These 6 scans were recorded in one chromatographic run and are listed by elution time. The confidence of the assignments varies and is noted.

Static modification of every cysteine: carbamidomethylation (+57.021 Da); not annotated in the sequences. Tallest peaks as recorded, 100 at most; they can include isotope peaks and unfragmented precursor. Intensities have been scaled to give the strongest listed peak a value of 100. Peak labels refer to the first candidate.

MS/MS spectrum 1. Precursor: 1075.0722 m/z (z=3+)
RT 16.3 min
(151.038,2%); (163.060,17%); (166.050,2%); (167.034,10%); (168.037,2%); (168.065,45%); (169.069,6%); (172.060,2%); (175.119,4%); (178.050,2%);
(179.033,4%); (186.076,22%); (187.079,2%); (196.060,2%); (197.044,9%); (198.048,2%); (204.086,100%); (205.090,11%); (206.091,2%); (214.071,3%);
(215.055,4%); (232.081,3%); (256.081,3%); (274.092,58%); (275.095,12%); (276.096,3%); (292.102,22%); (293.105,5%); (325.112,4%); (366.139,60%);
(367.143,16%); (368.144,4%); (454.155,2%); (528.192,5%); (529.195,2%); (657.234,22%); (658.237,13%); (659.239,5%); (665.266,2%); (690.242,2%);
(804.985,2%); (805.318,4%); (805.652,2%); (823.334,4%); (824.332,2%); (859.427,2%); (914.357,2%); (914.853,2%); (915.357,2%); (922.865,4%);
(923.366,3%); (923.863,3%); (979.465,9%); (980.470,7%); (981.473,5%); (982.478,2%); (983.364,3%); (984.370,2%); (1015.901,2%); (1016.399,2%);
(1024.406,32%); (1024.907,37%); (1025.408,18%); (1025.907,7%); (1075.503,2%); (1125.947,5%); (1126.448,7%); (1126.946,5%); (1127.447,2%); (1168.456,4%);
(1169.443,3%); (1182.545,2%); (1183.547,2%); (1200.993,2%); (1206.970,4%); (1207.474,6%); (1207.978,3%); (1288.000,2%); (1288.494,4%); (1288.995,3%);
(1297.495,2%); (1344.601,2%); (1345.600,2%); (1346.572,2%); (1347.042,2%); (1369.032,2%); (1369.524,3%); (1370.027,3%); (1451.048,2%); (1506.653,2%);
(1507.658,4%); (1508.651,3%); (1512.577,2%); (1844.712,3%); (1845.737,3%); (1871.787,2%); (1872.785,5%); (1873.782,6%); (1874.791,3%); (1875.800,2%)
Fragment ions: 175.12 is y1, 665.27 is y5, 823.33 is y7, 983.36 is y8, 1168.46 is y10, 1297.50 is y11, 1512.58 is y13, 805.32 is y7-H2O, 168.07 is ox HexNAc-2H2O, 186.08 is ox HexNAc-H2O, 204.09 is ox HexNAc, 366.14 is ox HexHexNAc, 528.19 is ox Hex2HexNAc, 804.99 is Y3+++, 922.87 is Y0++, 1024.41 is Y1++, 1125.95 is Y2++, 1206.97 is Y3++, 1288.00 is Y4++, 1369.03 is Y5++, 1844.71 is Y0, 169.07 is ox HexNAc-2H2O 13C, 187.08 is ox HexNAc-H2O 13C, 205.09 is ox HexNAc 13C, 206.09 is ox HexNAc 13C2, 367.14 is ox HexHexNAc 13C, 368.14 is ox HexHexNAc 13C2, 529.20 is ox Hex2HexNAc 13C, 824.33 is y7 13C, 923.37 is Y0++ 13C, 923.86 is Y0++ 13C2, 984.37 is y8 13C, 1024.91 is Y1++ 13C, 1025.41 is Y1++ 13C2, 1025.91 is Y1++ 13C3, 1126.45 is Y2++ 13C, 1126.95 is Y2++ 13C2, 1127.45 is Y2++ 13C3, 1207.47 is Y3++ 13C, 1207.98 is Y3++ 13C2, 1288.49 is Y4++ 13C, 1289.00 is Y4++ 13C2, 1369.52 is Y5++ 13C, 1370.03 is Y5++ 13C2
Best candidate: FANNTEGQCGTCTNDR with an N-glycan of about 1378 Da, composition not settled
Chance of being right: 90%
Observed mass: 3222.195 Da

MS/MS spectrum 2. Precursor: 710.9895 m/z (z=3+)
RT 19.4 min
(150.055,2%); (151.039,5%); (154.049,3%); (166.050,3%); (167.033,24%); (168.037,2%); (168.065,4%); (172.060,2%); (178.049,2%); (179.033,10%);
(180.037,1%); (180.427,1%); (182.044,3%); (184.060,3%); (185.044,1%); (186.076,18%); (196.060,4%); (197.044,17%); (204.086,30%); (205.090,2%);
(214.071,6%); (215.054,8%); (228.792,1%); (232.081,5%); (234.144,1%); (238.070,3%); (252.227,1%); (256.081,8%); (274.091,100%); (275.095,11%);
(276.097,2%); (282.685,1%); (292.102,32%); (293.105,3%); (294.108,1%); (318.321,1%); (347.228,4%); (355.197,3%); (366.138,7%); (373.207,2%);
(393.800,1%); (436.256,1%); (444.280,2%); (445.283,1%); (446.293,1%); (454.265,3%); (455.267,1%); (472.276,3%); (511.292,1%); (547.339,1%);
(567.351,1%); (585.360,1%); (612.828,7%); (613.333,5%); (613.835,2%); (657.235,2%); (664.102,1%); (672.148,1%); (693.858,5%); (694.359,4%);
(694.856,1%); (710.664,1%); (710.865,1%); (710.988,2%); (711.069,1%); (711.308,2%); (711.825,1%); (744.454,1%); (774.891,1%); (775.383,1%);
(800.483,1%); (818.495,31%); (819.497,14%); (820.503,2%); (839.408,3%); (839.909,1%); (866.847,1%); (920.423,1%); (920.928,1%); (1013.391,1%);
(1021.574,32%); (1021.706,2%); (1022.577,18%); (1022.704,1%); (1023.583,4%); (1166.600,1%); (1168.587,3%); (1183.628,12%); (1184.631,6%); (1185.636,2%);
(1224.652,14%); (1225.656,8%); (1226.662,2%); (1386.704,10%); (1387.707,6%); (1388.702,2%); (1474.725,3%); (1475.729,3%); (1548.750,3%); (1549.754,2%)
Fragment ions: 234.14 is y2, 347.23 is y3, 446.29 is y4, 373.21 is b4, 472.28 is b5, 585.36 is b6, 355.20 is b4-H2O, 454.27 is b5-H2O, 567.35 is b6-H2O, 444.28 is a5, 168.07 is ox HexNAc-2H2O, 186.08 is ox HexNAc-H2O, 204.09 is ox HexNAc, 274.09 is ox NeuAc-H2O, 292.10 is ox NeuAc, 366.14 is ox HexHexNAc, 511.29 is Y1++, 657.24 is ox HexHexNAcNeuAc, 818.50 is Y0, 1021.57 is Y1, 710.99 is precursor+++, 205.09 is ox HexNAc 13C, 275.10 is ox NeuAc-H2O 13C, 276.10 is ox NeuAc-H2O 13C2, 293.11 is ox NeuAc 13C, 445.28 is a5 13C, 455.27 is b5-H2O 13C, 819.50 is Y0 13C, 820.50 is Y0 13C2, 1022.58 is Y1 13C, 1023.58 is Y1 13C2
Best candidate: VATTVISK with O-linked sugar of composition HexNAc2Hex2NeuAc2 (+1312.455 Da); the site is not settled
Chance of being right: 90%
Observed mass: 2129.947 Da

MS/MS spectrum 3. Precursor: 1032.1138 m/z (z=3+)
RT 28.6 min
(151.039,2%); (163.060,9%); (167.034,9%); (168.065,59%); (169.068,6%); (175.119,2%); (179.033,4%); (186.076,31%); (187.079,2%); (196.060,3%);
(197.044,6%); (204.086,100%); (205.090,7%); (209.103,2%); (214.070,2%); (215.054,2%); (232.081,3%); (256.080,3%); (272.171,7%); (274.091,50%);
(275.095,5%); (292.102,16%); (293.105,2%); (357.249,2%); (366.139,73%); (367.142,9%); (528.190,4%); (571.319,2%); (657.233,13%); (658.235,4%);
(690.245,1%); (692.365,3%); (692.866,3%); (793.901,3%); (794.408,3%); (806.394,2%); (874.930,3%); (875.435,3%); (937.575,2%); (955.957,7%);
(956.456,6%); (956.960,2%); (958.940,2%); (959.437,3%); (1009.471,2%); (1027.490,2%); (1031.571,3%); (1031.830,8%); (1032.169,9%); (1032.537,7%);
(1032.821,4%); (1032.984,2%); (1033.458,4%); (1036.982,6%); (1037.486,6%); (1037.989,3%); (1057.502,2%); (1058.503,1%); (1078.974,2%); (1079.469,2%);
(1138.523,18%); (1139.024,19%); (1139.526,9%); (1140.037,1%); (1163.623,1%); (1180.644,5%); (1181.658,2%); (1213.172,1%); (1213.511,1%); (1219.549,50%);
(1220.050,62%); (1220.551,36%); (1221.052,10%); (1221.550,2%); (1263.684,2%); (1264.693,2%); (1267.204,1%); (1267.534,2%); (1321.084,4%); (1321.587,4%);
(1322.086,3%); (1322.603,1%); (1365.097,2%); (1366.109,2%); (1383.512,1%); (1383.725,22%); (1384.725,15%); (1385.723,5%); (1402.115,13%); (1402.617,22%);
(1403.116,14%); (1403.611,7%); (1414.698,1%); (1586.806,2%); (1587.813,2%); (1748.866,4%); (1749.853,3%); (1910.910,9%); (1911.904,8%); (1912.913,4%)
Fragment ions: 357.25 is y3, 209.10 is b2, 806.39 is b7-H2O, 168.07 is ox HexNAc-2H2O, 186.08 is ox HexNAc-H2O, 204.09 is ox HexNAc, 274.09 is ox NeuAc-H2O, 292.10 is ox NeuAc, 366.14 is ox HexHexNAc, 528.19 is ox Hex2HexNAc, 657.23 is ox HexHexNAcNeuAc, 692.37 is Y1++, 793.90 is Y2++, 874.93 is Y3++, 955.96 is Y4++, 1036.98 is Y5++, 1180.64 is Y0, 1383.73 is Y1, 1586.81 is Y2, 1748.87 is Y3, 1910.91 is Y4, 169.07 is ox HexNAc-2H2O 13C, 187.08 is ox HexNAc-H2O 13C, 205.09 is ox HexNAc 13C, 275.10 is ox NeuAc-H2O 13C, 293.11 is ox NeuAc 13C, 367.14 is ox HexHexNAc 13C, 658.24 is ox HexHexNAcNeuAc 13C, 692.87 is Y1++ 13C, 794.41 is Y2++ 13C, 875.44 is Y3++ 13C, 956.46 is Y4++ 13C, 956.96 is Y4++ 13C2, 1037.49 is Y5++ 13C, 1037.99 is Y5++ 13C2, 1384.73 is Y1 13C, 1385.72 is Y1 13C2, 1587.81 is Y2 13C, 1911.90 is Y4 13C, 1912.91 is Y4 13C2
Best candidate: HAN(+1913.68)WTLTPLK
Chance of being right: 90%
Formula: C128H204N20O67; Precursor mass error: +0.8 ppm; Observed mass: 3093.320 Da

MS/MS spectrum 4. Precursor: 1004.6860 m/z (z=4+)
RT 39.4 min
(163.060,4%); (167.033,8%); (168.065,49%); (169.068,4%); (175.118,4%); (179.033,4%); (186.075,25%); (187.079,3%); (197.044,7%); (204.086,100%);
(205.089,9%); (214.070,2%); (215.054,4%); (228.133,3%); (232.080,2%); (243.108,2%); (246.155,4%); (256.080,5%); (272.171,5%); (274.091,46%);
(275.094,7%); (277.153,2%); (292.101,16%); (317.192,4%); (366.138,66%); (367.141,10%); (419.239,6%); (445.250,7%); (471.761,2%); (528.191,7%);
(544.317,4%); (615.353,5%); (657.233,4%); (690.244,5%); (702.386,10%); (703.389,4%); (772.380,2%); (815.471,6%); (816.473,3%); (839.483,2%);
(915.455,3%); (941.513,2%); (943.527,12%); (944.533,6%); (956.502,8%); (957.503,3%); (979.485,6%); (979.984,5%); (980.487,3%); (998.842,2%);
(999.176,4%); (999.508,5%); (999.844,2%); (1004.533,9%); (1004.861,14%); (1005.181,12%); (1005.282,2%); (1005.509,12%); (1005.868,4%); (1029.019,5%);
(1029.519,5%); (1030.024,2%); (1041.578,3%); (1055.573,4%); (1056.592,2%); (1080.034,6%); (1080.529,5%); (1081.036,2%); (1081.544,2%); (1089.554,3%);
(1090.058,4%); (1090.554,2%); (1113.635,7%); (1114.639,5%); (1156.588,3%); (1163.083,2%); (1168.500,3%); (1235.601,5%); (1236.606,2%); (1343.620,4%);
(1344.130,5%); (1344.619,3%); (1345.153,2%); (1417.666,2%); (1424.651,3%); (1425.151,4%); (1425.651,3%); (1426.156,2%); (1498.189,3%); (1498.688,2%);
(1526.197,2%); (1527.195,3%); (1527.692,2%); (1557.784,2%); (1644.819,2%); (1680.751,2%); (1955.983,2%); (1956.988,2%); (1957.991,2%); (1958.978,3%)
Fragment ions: 175.12 is y1, 272.17 is y2, 419.24 is y3, 277.15 is b2, 168.07 is ox HexNAc-2H2O, 186.08 is ox HexNAc-H2O, 204.09 is ox HexNAc, 274.09 is ox NeuAc-H2O, 292.10 is ox NeuAc, 366.14 is ox HexHexNAc, 528.19 is ox Hex2HexNAc, 657.23 is ox HexHexNAcNeuAc, 1080.03 is Y1++, 1343.62 is Y4++, 1424.65 is Y5++, 1955.98 is Y0, 243.11 is int. QN, 169.07 is ox HexNAc-2H2O 13C, 187.08 is ox HexNAc-H2O 13C, 205.09 is ox HexNAc 13C, 275.09 is ox NeuAc-H2O 13C, 367.14 is ox HexHexNAc 13C, 1080.53 is Y1++ 13C, 1081.04 is Y1++ 13C2, 1081.54 is Y1++ 13C3, 1344.13 is Y4++ 13C, 1425.15 is Y5++ 13C, 1425.65 is Y5++ 13C2, 1426.16 is Y5++ 13C3, 1956.99 is Y0 13C, 1957.99 is Y0 13C2, 1958.98 is Y0 13C3
Best candidate: IYVLDGTQN(+2059.73)DTAFVFPR
Chance of being right: 90%
Formula: C169H263N27O84; Precursor mass error: +0.3 ppm; Observed mass: 4014.715 Da

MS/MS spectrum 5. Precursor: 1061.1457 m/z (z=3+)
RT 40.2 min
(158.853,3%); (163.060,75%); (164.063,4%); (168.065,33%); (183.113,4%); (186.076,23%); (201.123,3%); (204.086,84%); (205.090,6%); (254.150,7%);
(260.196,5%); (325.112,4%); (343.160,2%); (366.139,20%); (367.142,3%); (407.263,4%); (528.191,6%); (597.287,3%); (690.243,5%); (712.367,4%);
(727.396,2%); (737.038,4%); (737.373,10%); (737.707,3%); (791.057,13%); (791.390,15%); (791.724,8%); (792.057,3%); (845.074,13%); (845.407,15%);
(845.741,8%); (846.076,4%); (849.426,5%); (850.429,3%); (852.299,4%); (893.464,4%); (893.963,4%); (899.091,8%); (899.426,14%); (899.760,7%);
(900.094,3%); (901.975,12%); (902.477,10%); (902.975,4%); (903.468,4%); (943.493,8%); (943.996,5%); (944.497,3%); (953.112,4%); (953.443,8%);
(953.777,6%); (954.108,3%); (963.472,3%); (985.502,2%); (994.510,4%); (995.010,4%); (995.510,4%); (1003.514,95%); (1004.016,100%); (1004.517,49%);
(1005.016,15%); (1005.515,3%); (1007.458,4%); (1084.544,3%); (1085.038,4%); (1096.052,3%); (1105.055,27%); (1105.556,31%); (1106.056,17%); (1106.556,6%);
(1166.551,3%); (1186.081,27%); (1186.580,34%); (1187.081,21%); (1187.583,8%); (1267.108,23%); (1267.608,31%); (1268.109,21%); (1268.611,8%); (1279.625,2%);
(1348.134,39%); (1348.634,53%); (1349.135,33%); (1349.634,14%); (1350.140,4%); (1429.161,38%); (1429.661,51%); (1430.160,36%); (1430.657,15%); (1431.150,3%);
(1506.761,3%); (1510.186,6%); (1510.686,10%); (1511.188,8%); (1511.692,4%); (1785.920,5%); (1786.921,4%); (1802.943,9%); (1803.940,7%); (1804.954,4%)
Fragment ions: 260.20 is y2, 407.26 is y3, 712.37 is y6, 849.43 is y7, 963.47 is y8, 201.12 is b2, 727.40 is b7, 183.11 is b2-H2O, 254.15 is b3-H2O, 597.29 is b6-NH3, 168.07 is ox HexNAc-2H2O, 186.08 is ox HexNAc-H2O, 204.09 is ox HexNAc, 366.14 is ox HexHexNAc, 528.19 is ox Hex2HexNAc, 737.04 is Y2+++, 791.06 is Y3+++, 845.07 is Y4+++, 899.09 is Y5+++, 901.98 is Y0++, 1003.51 is Y1++, 1105.06 is Y2++, 1186.08 is Y3++, 1267.11 is Y4++, 1348.13 is Y5++, 1802.94 is Y0, 343.16 is int. LDN, 205.09 is ox HexNAc 13C, 367.14 is ox HexHexNAc 13C, 791.39 is Y3+++ 13C, 791.72 is Y3+++ 13C2, 792.06 is Y3+++ 13C3, 845.41 is Y4+++ 13C, 845.74 is Y4+++ 13C2, 846.08 is Y4+++ 13C3, 850.43 is y7 13C, 899.43 is Y5+++ 13C, 899.76 is Y5+++ 13C2, 900.09 is Y5+++ 13C3, 902.48 is Y0++ 13C, 902.98 is Y0++ 13C2, 1004.02 is Y1++ 13C, 1004.52 is Y1++ 13C2, 1005.02 is Y1++ 13C3, 1105.56 is Y2++ 13C, 1106.06 is Y2++ 13C2, 1106.56 is Y2++ 13C3, 1186.58 is Y3++ 13C, 1187.08 is Y3++ 13C2, 1187.58 is Y3++ 13C3, 1267.61 is Y4++ 13C, 1268.11 is Y4++ 13C2, 1268.61 is Y4++ 13C3, 1348.63 is Y5++ 13C, 1349.14 is Y5++ 13C2, 1349.63 is Y5++ 13C3, 1803.94 is Y0 13C, 1804.95 is Y0 13C2
Best candidate: LSALDNLLNHSSMFLK carrying about 1378 Da of N-glycan of unsettled composition
Chance of being right: 90%
Observed mass: 3180.415 Da

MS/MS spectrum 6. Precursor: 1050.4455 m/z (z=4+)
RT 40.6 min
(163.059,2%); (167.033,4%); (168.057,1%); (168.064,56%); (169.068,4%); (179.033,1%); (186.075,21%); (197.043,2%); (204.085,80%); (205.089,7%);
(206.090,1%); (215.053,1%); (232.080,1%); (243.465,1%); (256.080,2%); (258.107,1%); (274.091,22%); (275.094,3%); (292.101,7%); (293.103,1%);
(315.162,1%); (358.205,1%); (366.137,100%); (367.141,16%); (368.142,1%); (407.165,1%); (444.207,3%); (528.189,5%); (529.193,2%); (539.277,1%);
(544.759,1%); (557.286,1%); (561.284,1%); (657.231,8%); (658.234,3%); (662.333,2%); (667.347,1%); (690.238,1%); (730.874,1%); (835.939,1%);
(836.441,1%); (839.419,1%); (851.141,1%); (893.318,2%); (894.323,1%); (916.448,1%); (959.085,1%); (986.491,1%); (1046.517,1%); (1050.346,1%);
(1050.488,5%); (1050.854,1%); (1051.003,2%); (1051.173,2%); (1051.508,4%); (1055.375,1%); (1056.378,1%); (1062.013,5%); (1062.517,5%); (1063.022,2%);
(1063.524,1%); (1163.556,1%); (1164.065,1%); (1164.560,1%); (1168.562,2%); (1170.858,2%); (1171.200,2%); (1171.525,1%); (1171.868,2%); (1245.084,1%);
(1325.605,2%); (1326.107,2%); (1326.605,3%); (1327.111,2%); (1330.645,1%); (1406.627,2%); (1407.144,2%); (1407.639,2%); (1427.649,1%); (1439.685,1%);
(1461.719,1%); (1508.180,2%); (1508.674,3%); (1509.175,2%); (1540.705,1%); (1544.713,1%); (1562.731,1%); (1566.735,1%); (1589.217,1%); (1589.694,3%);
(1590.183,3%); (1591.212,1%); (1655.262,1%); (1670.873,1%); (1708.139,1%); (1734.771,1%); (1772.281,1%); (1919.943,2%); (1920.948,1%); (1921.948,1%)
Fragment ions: no assignments
Best candidate: none found
Observed mass: 4197.753 Da

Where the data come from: Proteins digested either in solution (ISD) or by protein aggregation capture (PAC); optional plasma pretreatments coded SMSC and RPR; LC-MS/MS proteomics. Protease used: trypsin. Dissociation method: HCD.